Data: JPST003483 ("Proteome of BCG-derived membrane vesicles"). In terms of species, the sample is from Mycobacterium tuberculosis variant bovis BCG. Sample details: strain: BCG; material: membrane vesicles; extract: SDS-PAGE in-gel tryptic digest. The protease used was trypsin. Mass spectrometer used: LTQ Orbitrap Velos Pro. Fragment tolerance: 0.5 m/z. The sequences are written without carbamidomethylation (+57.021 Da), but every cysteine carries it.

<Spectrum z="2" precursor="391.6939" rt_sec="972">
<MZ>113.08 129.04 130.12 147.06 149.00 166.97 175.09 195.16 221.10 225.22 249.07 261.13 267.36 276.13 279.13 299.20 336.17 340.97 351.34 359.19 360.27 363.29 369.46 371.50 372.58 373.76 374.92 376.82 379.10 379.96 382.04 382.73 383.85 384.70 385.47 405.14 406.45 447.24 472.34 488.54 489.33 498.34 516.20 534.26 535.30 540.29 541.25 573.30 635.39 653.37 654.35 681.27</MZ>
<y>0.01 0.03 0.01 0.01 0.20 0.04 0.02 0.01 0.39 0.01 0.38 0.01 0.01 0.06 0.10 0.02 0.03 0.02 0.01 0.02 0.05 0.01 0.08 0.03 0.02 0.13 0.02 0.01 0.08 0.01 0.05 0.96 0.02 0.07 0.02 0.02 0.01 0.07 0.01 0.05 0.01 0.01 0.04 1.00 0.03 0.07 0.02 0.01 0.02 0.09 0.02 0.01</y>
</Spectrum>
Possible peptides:
- TFSSGQR - highly likely
Chemical formula: C32H51N11O12
Monoisotopic mass: 781.3719 Da
Precursor error: +1.8 ppm
Share of listed intensity explained: 66%
Cleavages seen: 3 of 6
Protein match: Serine/threonine-protein kinase PknA (pknA, P9WI83)
Protein's organism: Mycobacterium tuberculosis
Residues the ladder does not order: T1-F2, G5-R7
Interpreted peaks: 221.10: a2 | 249.07: b2 | 336.17: b3 | 360.27: y3 | 382.73: parent-H2O(2+) | 447.24: y4 | 516.20: y5-H2O | 534.26: y5 | 535.30: y5 13C